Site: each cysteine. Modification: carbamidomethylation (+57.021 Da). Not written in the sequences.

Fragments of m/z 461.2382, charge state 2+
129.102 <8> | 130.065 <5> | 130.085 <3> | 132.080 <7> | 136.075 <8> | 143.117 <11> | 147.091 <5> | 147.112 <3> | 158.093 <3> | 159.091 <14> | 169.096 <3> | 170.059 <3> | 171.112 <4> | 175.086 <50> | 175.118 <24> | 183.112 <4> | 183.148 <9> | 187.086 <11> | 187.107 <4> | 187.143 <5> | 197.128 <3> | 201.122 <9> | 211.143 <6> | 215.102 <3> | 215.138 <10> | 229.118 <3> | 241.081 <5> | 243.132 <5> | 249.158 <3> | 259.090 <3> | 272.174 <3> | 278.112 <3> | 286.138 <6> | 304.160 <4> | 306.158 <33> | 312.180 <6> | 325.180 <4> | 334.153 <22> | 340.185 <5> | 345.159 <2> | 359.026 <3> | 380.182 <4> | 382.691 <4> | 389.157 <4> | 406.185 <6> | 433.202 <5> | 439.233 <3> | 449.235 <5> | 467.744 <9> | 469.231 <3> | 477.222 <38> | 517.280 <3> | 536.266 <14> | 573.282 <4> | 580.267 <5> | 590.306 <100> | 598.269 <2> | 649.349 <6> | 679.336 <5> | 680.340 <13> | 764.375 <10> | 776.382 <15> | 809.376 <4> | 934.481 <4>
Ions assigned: [(175.118, "y1 +R"), (304.160, "y2 +E"), (679.336, "y5 +EFV"), (243.132, "b2 +EI"), (158.093, "y1-NH3"), (215.138, "a2")]
Matches:
  EIEFVER (confidence 90%)
Molecular formula: C41H64N10O14
Mass error: +1.6 ppm
Matched intensity: 9%
Bonds covered: 3 of 6
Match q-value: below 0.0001
Protein match: Uncharacterized protein (PHATRDRAFT_49711, B7GBM8)
Residues: 227-233
Organism: Phaeodactylum tricornutum
Observed mass: 920.462 Da
Stretches of unproven order: E1-I2, E3-V5

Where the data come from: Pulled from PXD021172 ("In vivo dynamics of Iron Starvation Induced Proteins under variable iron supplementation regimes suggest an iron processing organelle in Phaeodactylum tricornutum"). Sample: Phaeodactylum tricornutum. Sample details: material: cells. The sample was digested using trypsin. Spectra from Q Exactive Plus.